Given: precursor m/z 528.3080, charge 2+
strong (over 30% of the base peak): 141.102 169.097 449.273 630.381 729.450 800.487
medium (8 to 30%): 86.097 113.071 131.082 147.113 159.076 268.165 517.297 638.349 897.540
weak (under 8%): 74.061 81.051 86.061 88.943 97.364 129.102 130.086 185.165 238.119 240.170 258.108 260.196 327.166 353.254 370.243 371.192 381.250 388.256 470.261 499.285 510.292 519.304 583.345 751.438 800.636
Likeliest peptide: GTPAVIEQIK
Reliability: 99%
Mods: none; Theoretical neutral mass: 1054.6023 Da; Precursor error: -0.8 ppm; Explained intensity: 93%; Backbone bonds with an ion: 8 of 9; Taxon: Paracoccus denitrificans; Observed mass: 1054.601 Da
Ions assigned: 147.113: y1, 260.196: y2, 388.256: y3, 517.297: y4, 630.381: y5, 729.450: y6, 800.487: y7, 897.540: y8, 449.273: y8²⁺, 159.076: b2, 327.166: b4, 129.102: y1-H2O, 130.086: y1-NH3, 370.243: y3-H2O, 499.285: y4-H2O, 238.119: b3-H2O, 131.082: a2, 519.304: p-H2O²⁺, 141.102: internal PA-CO, 169.097: internal PA, 258.108: internal EQ, 268.165: internal PAV, 371.192: internal IEQ, 381.250: internal PAVI, 470.261: internal VIEQ, 510.292: internal PAVIE, 638.349: internal PAVIEQ, 74.061: imm. T, 86.097: imm. L/I

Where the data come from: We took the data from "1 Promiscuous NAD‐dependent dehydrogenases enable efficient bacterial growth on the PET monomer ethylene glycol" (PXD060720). Sample from Paracoccus denitrificans SD1. Experimental condition: material: cells. The proteins had been digested by trypsin. Note that the data were acquired on Orbitrap Exploris 480 with HCD fragmentation.